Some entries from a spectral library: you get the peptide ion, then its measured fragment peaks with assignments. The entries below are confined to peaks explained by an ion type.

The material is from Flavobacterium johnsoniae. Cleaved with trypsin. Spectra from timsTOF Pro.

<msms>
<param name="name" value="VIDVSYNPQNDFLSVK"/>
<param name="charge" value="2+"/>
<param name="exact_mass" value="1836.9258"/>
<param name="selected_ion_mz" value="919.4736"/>
<m_z>328.187 333.209 427.255 446.295 496.277 514.292 659.340 677.350 774.361 791.399 804.389 822.440 910.966 950.495 1047.549 1161.595 1324.654 1394.675 1411.685 1738.879 1837.945</m_z>
<y>24.6 13.4 14.1 9.0 11.3 22.7 22.6 11.2 9.3 11.1 10.0 9.8 11.2 7.5 100.0 58.2 17.9 4.8 14.6 5.7 72.6</y>
<ion>"b3+" "y3+" "b4+" "y4+" "b5-H2O+" "b5+" "b6-H2O+" "b6+" "b7-NH3+" "b7+" "y14-H2O++" "y7+" "p-NH3++" "y8+" "y9+" "y10+" "y11+" "y12-NH3+" "y12+" "y15+" "p+"</ion>
</msms>
Certainty: firm, 99%

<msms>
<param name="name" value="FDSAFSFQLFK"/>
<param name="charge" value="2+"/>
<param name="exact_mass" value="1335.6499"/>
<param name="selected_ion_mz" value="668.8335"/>
<m_z>263.100 332.122 403.160 528.783 660.331 682.394 769.424 916.490 987.539 1074.564 1171.576 1189.575</m_z>
<y>15.0 12.2 20.5 7.6 20.1 34.2 96.4 100.0 42.9 68.1 6.2 25.3</y>
<ion>"b2+" "b3-H2O+" "b4-H2O+" "y9-H2O++" "p-NH3++" "y5+" "y6+" "y7+" "y8+" "y9+" "y10-H2O+" "y10+"</ion>
</msms>
Certainty: firm, 99%

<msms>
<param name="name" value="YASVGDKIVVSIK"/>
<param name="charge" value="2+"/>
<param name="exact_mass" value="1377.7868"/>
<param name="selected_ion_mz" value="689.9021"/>
<m_z>304.128 322.140 347.232 414.238 593.258 658.457 680.897 786.550 816.433 834.435 901.570 933.505 940.585 958.600 1057.656 1119.605 1127.689 1144.682 1214.674 1215.745 1378.796</m_z>
<y>5.6 3.2 5.3 1.8 2.4 3.8 8.5 1.7 1.8 1.6 2.2 4.2 1.2 14.3 2.2 1.3 1.2 20.0 1.3 14.0 100.0</y>
<ion>"b3-H2O+" "b3+" "y3+" "GDKI internal" "b6+" "y6+" "p-H2O++" "y7+" "b8-H2O+" "b8+" "y8+" "b9+" "y9-H2O+" "y9+" "y10+" "b11+" "y11-NH3+" "y11+" "b12-H2O+" "y12+" "p+"</ion>
</msms>
Certainty: firm, 99%

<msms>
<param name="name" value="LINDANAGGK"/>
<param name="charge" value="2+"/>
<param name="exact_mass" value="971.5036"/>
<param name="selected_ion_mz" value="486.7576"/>
<m_z>446.238 517.275 729.318 746.346 859.424</m_z>
<y>6.7 10.3 12.7 100.0 23.5</y>
<ion>"y5+" "y6+" "y8-NH3+" "y8+" "y9+"</ion>
</msms>
Certainty: firm, 99%